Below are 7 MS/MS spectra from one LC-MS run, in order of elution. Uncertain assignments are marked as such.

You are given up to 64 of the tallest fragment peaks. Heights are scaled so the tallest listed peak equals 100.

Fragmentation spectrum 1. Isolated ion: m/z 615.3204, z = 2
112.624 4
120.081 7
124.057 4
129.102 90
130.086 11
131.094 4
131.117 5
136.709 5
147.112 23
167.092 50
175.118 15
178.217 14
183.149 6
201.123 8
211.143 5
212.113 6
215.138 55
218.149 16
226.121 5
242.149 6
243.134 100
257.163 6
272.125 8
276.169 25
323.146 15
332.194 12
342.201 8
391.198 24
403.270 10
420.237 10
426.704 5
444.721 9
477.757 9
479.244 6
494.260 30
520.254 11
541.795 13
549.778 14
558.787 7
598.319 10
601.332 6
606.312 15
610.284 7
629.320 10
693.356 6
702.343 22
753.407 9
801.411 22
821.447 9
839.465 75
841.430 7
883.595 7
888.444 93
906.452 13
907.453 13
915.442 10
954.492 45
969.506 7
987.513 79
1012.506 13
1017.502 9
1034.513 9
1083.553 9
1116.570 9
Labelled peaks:
mz,ion
147.112,y1
403.270,y3
702.343,y6
801.411,y7
888.444,y8
444.721,y8(2+)
987.513,y9
494.260,y9(2+)
1116.570,y10
558.787,y10(2+)
243.134,b2
342.201,b3
1083.553,b10
129.102,y1-18
130.086,y1-17
969.506,y9-18
549.778,y10-18(2+)
215.138,a2
606.312,parent-18(2+)
257.163,internal-QK
Likeliest peptide: LEVSVD[-18.0106]SDQKK, probability 40%; or LEVSVDSD[-18.0106]QKK, probability 40%; or LEVSVDS[-18.0106]DQKK, probability 10%
From protein: Integrin alpha-V (ITGAV, P06756)

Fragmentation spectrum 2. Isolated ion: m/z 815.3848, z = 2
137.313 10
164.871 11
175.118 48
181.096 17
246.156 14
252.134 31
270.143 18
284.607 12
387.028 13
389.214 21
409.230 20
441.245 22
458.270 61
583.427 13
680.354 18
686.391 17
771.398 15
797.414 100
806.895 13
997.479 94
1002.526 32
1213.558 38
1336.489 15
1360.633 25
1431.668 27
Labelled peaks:
mz,ion
175.118,y1
409.230,y3
771.398,y6
997.479,y8
1213.558,y10
1360.633,y11
1431.668,y12
270.143,b3
181.096,b2-18
252.134,b3-18
Likeliest peptide: PTAFSEPESFQPHR, probability 99%
Formula: C73H104N20O23
Bonds covered: 7 of 13
From protein: Sterol 26-hydroxylase, mitochondrial (CYP27A1, Q02318)
Specificity: one end was not made by the enzyme

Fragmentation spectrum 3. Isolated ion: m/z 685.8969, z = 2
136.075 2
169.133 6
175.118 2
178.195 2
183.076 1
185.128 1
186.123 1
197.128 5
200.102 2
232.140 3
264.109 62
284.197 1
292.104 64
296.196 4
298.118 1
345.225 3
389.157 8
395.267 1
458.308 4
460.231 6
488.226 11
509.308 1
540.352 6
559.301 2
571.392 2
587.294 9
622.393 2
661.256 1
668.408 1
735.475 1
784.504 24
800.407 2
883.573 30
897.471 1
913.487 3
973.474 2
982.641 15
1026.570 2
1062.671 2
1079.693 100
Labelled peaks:
mz,ion
175.118,y1
232.140,y2
345.225,y3
458.308,y4
571.392,y5
784.504,y7
883.573,y8
982.641,y9
1079.693,y10
540.352,y10(2+)
292.104,b3
389.157,b4
488.226,b5
587.294,b6
800.407,b8
913.487,b9
1026.570,b10
668.408,y6-17
1062.671,y10-17
264.109,a3
460.231,a5
559.301,a6
169.133,internal-PV-28
197.128,internal-PV
284.197,internal-LIG
296.196,internal-PVV
395.267,internal-PVVV
509.308,internal-PVVVN
622.393,internal-PVVVNI
Likeliest peptide: D[-18.0106]GHPVVVNILIGR, probability 85%
Formula: C62H103N19O16
Bonds covered: 9 of 12
From protein: 2-hydroxyacyl-CoA lyase 2 (ILVBL, A1L0T0)

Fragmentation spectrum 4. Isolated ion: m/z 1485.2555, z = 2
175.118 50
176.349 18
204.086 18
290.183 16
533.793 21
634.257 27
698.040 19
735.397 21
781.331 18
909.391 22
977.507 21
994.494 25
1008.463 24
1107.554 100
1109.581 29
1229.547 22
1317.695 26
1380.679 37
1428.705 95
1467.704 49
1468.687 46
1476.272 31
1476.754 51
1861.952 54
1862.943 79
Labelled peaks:
mz,ion
175.118,y1
634.257,y5
781.331,y6
909.391,y7
1008.463,y8
1861.952,y16
735.397,b7
1107.554,b10
1317.695,b12
290.183,b3-18
1476.272,parent-17(2+)
1862.943,y16 13C
Likeliest peptide: IPPLQADKEDPISKSEIVVQFPC[+57.0215]SDR selected as M+1, probability 90%
Formula: C130H210N34O43S
Bonds covered: 8 of 25
From protein: Retinoid isomerohydrolase (RPE65, Q16518)

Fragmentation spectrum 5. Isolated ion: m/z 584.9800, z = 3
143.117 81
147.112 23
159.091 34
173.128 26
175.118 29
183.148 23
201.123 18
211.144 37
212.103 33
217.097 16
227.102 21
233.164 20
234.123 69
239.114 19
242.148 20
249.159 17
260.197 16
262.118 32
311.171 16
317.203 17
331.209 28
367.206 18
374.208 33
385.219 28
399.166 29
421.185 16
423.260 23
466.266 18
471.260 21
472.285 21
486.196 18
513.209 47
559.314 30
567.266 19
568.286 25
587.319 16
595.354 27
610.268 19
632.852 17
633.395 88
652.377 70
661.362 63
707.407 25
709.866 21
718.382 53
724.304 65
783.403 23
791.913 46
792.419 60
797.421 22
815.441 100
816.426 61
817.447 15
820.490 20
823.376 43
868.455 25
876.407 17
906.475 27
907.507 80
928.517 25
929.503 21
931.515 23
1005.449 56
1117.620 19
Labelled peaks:
mz,ion
175.118,y1
331.209,y3
931.515,y8
466.266,y8(2+)
1117.620,y10
559.314,y10(2+)
632.852,y11(2+)
661.362,y12(2+)
718.382,y13(2+)
791.913,y14(2+)
709.866,y13-17(2+)
783.403,y14-17(2+)
143.117,a2
792.419,y14(2+) 13C
Likeliest peptide: GIFNGFSVTLK[+14.0157]EDGVR, probability 70%; or GIFNGFSVTLKE[+14.0157]DGVR, probability 10%; or GIFNGFSVTLKED[+14.0157]GVR, probability 5%
From protein: Solute carrier family 25 member 3 (SLC25A3, Q00325)

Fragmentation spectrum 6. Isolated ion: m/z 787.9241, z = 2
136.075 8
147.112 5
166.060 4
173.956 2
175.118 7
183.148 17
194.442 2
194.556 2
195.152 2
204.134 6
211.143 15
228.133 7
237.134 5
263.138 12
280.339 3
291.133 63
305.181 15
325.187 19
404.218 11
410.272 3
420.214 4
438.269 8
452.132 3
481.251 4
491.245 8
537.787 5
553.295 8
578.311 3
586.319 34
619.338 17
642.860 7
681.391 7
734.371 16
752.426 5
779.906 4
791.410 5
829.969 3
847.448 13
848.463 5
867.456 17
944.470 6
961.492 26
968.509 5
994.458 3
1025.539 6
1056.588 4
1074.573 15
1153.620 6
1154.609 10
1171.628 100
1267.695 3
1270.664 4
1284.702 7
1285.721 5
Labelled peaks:
mz,ion
147.112,y1
204.134,y2
305.181,y3
491.245,y5
619.338,y6
734.371,y7
847.448,y8
961.492,y9
481.251,y9(2+)
1074.573,y10
537.787,y10(2+)
1171.628,y11
586.319,y11(2+)
1284.702,y12
642.860,y12(2+)
291.133,b2
404.218,b3
1270.664,b11
944.470,y9-17
1153.620,y11-18
1154.609,y11-17
1267.695,y12-17
263.138,a2
183.148,internal-LP-28
211.143,internal-LP
228.133,internal-LN
325.187,internal-PLN
438.269,internal-LPLN
553.295,internal-PLNID
681.391,internal-PLNIDK
136.075,immonium Y
Likeliest peptide: [+27.9949]-YVLPLNIDKADTGK, probability 85%
Formula: C71H115N17O23
Bonds covered: 11 of 13
From protein: Retinoid isomerohydrolase (RPE65, Q16518)

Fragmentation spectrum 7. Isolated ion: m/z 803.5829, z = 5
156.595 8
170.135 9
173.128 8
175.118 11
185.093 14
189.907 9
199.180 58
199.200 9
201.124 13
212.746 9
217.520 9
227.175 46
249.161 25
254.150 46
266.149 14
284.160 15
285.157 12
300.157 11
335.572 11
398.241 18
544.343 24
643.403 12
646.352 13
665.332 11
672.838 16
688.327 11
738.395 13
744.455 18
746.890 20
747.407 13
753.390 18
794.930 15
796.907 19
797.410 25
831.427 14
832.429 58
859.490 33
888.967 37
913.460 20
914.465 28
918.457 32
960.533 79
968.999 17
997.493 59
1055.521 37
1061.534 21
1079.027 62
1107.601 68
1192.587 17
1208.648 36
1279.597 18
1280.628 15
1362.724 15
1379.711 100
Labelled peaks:
mz,ion
175.118,y1
831.427,y8
918.457,y9
1055.521,y10
1192.587,y11
1279.597,y12
753.390,y14(2+)
796.907,y15(2+)
832.429,y16(2+)
888.967,y17(2+)
997.493,y19(2+)
665.332,y19(3+)
1079.027,y20(2+)
688.327,y13-17(2+)
254.150,b3-18
797.410,y15(2+) 13C
Likeliest peptide: ASLYLSTHNGNM[+15.9949]YTSSLYGC[+57.0215]LASLLSHHSAQELAGSR selected as M+1, probability 85%
Formula: C171H266N50O58S2
Bonds covered: 12 of 36
From protein: Hydroxymethylglutaryl-CoA synthase, mitochondrial (HMGCS2, P54868)

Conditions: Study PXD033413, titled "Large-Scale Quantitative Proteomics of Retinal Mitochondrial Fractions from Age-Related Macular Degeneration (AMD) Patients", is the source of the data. The sample material stems from Homo sapiens. Proteins were cut into peptides with trypsin. Measured on Orbitrap Fusion Lumos.